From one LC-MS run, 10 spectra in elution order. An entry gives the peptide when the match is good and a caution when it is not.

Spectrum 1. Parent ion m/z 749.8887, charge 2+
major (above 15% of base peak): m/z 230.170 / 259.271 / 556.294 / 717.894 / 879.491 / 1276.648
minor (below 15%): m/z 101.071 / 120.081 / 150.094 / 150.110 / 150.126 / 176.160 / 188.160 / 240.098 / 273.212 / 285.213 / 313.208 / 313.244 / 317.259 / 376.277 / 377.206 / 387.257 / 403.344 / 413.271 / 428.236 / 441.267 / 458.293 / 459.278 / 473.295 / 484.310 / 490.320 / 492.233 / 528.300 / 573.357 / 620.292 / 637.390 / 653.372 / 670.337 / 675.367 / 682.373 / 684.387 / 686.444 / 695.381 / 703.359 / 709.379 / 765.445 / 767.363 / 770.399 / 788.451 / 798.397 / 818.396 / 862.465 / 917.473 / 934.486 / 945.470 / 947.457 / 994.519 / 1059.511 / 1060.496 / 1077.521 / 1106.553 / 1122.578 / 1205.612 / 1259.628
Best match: (+229.16)-M(+15.99)QN(+0.98)NQFNK(+229.16)
ID confidence: 99%
Modifications: a TMT 6/10/11-plex tag on the N-terminus, oxidation on M1, deamidation on N3 and a TMT 6/10/11-plex tag on K8
Calculated mass: 1497.7652 Da
Marked peaks:
101.07,immonium Q
120.08,immonium F
230.17,whole tag
376.28,y1
377.21,b1
441.27,b2-CH4SO
473.30,y2-NH3
490.32,y2
556.29,b3-CH4SO
620.29,b3
637.39,y3
670.34,b4-CH4SO
717.89,prec-CH4SO++
765.45,y4
798.40,b5-CH4SO
862.47,y5-NH3
879.49,y5
945.47,b6-CH4SO
994.52,y6
1059.51,b7-CH4SO
1122.58,y7

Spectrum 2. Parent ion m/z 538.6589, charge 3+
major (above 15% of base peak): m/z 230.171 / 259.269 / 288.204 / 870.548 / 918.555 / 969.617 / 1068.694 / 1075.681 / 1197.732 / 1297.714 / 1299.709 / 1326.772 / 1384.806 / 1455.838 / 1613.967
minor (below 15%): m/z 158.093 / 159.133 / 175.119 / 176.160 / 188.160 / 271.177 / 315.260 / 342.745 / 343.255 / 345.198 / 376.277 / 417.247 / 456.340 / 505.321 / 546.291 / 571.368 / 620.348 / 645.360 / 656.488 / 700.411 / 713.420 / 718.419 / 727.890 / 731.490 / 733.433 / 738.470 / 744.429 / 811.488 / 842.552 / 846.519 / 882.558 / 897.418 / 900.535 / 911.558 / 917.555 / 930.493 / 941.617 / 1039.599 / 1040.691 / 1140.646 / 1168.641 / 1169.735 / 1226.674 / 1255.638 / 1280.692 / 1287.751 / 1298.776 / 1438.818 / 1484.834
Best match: (+229.16)-PK(+229.16)GEVVEELR
ID confidence: 99%
Modifications: a TMT 6/10/11-plex tag on the N-terminus and a TMT 6/10/11-plex tag on K2
Calculated mass: 1612.9554 Da
Marked peaks:
158.09,y1-NH3
175.12,y1
230.17,whole tag
271.18,y2-NH3
288.20,y2
342.75,b2++
417.25,y3
546.29,y4
645.36,y5
656.49,a2
744.43,y6
842.55,a4
870.55,b4
930.49,y8
941.62,a5
969.62,b5
1040.69,a6
1068.69,b6
1169.74,a7
1197.73,b7
1287.75,y9
1298.78,a8
1326.77,b8
1613.97,prec

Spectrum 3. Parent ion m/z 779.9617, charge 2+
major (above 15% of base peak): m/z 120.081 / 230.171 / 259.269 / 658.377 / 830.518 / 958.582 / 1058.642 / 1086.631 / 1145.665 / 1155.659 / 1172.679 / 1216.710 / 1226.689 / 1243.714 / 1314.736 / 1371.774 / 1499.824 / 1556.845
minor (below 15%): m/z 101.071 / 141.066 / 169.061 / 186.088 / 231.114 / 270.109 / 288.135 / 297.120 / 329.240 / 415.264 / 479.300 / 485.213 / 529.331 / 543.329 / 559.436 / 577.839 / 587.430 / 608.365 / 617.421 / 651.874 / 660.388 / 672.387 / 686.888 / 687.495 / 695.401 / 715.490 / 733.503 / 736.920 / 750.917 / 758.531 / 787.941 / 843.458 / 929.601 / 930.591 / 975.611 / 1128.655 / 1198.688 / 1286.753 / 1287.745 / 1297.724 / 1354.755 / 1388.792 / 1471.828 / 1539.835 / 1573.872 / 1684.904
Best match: unassigned

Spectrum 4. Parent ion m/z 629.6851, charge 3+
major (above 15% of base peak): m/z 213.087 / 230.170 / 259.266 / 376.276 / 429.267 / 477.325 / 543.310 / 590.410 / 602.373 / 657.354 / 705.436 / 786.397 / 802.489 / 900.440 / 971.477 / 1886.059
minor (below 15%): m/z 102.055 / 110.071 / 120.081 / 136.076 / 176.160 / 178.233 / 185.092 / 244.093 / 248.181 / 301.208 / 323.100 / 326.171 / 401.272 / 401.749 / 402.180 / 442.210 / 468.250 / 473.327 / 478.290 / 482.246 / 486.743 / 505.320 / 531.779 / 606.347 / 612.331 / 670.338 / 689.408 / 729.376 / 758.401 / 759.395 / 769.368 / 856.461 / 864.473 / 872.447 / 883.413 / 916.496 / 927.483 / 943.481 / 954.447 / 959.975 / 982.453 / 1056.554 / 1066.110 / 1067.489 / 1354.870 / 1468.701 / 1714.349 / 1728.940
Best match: (+229.16)-AQNNENALPDITK(+229.16) at M+1
ID confidence: 99%
Modifications: a TMT 6/10/11-plex tag on the N-terminus and a TMT 6/10/11-plex tag on K13
Calculated mass: 1885.0311 Da
Marked peaks:
102.06,immonium E
185.09,internal PD-CO
213.09,internal PD
230.17,whole tag
244.09,internal NE
301.21,b1
326.17,internal LPD
376.28,y1
401.27,a2
401.75,y5++
429.27,b2
477.33,y2
543.31,b3
590.41,y3
606.35,y9-H2O++
657.35,b4
705.44,y4
758.40,a5
769.37,b5-NH3
786.40,b5
802.49,y5
872.45,a6
883.41,b6-NH3
900.44,b6
943.48,a7
954.45,b7-NH3
971.48,b7

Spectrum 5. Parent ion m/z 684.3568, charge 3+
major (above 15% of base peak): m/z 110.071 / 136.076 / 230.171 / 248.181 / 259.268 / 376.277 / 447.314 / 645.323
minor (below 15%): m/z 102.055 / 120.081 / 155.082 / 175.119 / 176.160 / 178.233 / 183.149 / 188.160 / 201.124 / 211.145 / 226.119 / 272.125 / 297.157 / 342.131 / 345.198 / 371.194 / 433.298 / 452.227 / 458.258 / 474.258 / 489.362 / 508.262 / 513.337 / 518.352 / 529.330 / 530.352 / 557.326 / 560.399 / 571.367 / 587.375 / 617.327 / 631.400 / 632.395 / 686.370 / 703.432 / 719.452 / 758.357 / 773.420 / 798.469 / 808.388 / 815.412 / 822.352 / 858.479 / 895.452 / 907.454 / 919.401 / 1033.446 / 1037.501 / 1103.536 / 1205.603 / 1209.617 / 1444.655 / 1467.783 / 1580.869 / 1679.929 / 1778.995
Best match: (+229.16)-YDHYVEFM(+15.99)TEIK(+229.16) at M+2
ID confidence: 99%
Modifications: a TMT 6/10/11-plex tag on the N-terminus, oxidation on M8 and a TMT 6/10/11-plex tag on K12
Calculated mass: 2048.0331 Da
Marked peaks:
102.06,immonium E
110.07,immonium H
120.08,immonium F
136.08,immonium Y
230.17,whole tag
376.28,y1
489.36,y2
508.26,b2
617.33,a3
645.32,b3
719.45,y4
808.39,b4
907.45,b5

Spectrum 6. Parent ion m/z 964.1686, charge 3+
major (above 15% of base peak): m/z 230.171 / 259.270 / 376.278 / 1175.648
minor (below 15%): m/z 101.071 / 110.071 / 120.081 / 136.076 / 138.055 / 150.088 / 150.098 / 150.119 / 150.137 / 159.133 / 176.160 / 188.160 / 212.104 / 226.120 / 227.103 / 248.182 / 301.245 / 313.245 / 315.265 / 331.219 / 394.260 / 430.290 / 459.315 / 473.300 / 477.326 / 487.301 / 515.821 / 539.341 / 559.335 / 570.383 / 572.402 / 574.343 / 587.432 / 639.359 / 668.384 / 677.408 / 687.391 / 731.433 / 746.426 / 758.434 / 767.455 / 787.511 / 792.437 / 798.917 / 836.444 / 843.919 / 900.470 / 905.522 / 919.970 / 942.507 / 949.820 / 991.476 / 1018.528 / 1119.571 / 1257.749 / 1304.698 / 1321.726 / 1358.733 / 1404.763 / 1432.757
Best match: (+229.16)-K(+229.16)AEWSDEQYQNFIN(+0.98)AETK(+229.16) at M+1
ID confidence: 80%
Alternatives: (+229.16)-K(+229.16)AEWSDEQYQN(+0.98)FIN(+0.98)AETK(+229.16) (prob. 5%); other (prob. 15%)
Marked peaks (best match):
101.07,immonium Q
120.08,immonium F
136.08,immonium Y
230.17,whole tag
376.28,y1
394.26,b3++
459.32,y2-H2O
477.33,y2
487.30,b4++
587.43,b1
677.41,y4
787.51,b3
792.44,y5
905.52,y6
1175.65,b6
1304.70,b7
1404.76,a8
1432.76,b8

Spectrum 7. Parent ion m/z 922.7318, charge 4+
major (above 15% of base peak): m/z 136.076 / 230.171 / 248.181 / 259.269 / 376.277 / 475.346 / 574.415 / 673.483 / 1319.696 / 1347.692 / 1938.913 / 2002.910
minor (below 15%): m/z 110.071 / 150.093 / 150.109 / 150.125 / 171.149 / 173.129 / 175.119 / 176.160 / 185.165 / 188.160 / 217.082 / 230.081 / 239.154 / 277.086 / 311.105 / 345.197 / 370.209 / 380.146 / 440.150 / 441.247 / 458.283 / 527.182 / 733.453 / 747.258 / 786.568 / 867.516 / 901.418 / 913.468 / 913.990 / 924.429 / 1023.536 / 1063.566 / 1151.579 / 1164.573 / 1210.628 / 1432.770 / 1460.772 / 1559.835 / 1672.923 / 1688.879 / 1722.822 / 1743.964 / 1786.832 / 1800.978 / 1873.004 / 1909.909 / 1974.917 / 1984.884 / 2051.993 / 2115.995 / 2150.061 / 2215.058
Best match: (+229.16)-TDYM(+15.99)EPVTHTESGTAHIVLAEGDNSIVVVK(+229.16) at M+1
ID confidence: 85%
Alternatives: other (prob. 15%)
Modifications: a TMT 6/10/11-plex tag on the N-terminus, oxidation on M4 and a TMT 6/10/11-plex tag on K30
Calculated mass: 3685.8915 Da
Marked peaks:
110.07,immonium H
136.08,immonium Y
217.08,internal ES
230.17,whole tag
277.09,internal M(+15.99)E
311.11,internal YM(+15.99)
376.28,y1
440.15,internal YM(+15.99)E
475.35,y2
574.42,y3
673.48,y4
786.57,y5
924.43,b15-H2O++
1164.57,b19++
1938.91,b16-CH4SO
1974.92,a16
1984.88,b16-H2O
2002.91,b16
2051.99,b17-CH4SO
2116.00,b17
2215.06,b18

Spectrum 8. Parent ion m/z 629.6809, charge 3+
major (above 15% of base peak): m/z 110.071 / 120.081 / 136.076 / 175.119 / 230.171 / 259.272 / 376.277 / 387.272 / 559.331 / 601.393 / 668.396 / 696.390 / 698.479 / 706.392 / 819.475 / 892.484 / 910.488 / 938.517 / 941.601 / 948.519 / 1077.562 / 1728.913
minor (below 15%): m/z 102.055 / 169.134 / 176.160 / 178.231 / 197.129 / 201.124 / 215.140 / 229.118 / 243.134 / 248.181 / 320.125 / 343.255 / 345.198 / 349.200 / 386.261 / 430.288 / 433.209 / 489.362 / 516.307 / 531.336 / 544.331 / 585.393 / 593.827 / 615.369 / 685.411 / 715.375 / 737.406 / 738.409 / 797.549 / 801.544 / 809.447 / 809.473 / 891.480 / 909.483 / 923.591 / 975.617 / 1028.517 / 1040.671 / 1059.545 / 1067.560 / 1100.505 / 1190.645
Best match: (+229.16)-LSEHLEELGFDLVR at M+1
ID confidence: 99%
Modifications: a TMT 6/10/11-plex tag on the N-terminus
Calculated mass: 1885.0148 Da
Marked peaks:
102.06,immonium E
110.07,immonium H
120.08,immonium F
175.12,y1
201.12,internal DL-CO
215.14,internal LE-CO
229.12,internal DL
230.17,whole tag
243.13,internal LE
320.13,internal GFD
343.26,b1
387.27,y3
430.29,b2
433.21,internal LGFD
531.34,a3
559.33,b3
668.40,a4
696.39,b4
706.39,y6
809.47,b5
819.48,y7
938.52,b6
948.52,y8
1059.55,y9-H2O
1067.56,b7
1077.56,y9
1190.65,y10

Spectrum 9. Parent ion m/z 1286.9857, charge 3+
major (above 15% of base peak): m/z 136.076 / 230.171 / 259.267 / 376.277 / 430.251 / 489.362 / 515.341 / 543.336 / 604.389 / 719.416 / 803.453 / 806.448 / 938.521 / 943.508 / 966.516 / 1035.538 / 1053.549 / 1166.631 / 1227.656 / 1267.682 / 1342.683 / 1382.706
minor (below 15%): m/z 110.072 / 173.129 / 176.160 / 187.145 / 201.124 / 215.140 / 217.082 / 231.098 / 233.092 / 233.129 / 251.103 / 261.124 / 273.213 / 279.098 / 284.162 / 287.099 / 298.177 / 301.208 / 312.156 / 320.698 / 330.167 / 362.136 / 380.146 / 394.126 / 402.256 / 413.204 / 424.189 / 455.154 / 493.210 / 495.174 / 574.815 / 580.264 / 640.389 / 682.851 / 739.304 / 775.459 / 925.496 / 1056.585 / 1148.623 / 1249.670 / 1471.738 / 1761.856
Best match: (+229.16)-AELPYYSLTDYDTLTEVALEN(+0.98)GNIHSDDLK(+229.16)
ID confidence: 90%
Modifications: a TMT 6/10/11-plex tag on the N-terminus, deamidation on N21 and a TMT 6/10/11-plex tag on K30
Calculated mass: 3857.9141 Da
Marked peaks:
110.07,immonium H
136.08,immonium Y
173.13,internal SL-CO
187.15,internal LT-CO
201.12,internal SL
215.14,internal LT
217.08,internal TD
230.17,whole tag
231.10,internal TE
233.09,internal YS-H2O
233.13,internal PY-CO
251.10,internal YS
261.12,internal PY
273.21,a1
279.10,internal DY
287.10,internal N(+0.98)GN
301.21,b1
312.16,internal LTD-H2O
330.17,internal LTD
362.14,internal TDY-H2O
376.28,y1
380.15,internal TDY
394.13,internal DYD
402.26,a2
424.19,internal PYY
430.25,b2
455.15,internal HSDD
489.36,y2
495.17,internal TDYD
515.34,a3
543.34,b3
604.39,y3
640.39,b4
719.42,y4
775.46,a5
803.45,b5
806.45,y5
925.50,y6-H2O
938.52,a6
943.51,y6
966.52,b6
1035.54,b7-H2O
1053.55,b7
1056.59,y7
1148.62,b8-H2O
1166.63,b8
1227.66,y9
1249.67,b9-H2O
1267.68,b9
1342.68,y10
1382.71,b10
1471.74,y11
1761.86,b13

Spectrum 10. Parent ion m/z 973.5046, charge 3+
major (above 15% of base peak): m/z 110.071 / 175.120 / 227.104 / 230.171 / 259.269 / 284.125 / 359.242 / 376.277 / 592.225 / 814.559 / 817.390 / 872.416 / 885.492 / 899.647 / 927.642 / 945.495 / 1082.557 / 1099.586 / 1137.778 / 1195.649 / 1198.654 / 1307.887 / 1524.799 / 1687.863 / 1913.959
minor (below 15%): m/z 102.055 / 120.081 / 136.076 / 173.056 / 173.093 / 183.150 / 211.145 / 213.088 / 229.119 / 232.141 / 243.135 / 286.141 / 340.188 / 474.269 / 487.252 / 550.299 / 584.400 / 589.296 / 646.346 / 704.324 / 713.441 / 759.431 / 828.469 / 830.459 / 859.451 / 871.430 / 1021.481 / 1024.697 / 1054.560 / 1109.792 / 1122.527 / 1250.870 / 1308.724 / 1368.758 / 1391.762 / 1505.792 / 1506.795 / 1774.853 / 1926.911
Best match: (+229.16)-LLQEN(+0.98)GVN(+0.98)VIGISEVTGFPEIMDGR
ID confidence: 99%
Modifications: a TMT 6/10/11-plex tag on the N-terminus, deamidation on N5 and deamidation on N8
Calculated mass: 2917.4946 Da
Marked peaks:
102.06,immonium E
120.08,immonium F
175.12,y1
230.17,whole tag
232.14,y2
340.19,internal PEI
584.40,b3
713.44,b4
817.39,y7
828.47,b5
885.49,b6
1021.48,y9
1082.56,b8-NH3
1099.59,b8
1122.53,y10
1198.65,b9
1368.76,b11

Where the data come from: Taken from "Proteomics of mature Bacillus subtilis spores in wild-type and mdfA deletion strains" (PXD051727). The sample analysed here came from Bacillus subtilis PY79. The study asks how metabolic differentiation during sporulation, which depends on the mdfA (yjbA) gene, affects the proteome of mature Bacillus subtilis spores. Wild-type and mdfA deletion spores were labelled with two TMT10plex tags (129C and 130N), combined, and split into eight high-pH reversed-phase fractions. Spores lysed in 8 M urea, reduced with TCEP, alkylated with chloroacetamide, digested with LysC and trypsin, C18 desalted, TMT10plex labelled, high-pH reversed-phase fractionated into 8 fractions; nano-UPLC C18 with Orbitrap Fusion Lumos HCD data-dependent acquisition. Experimental condition: strain: PY79; material: mature spores; extract: high pH reversed-phase peptide fraction; fraction: 3. Cleaved with trypsin.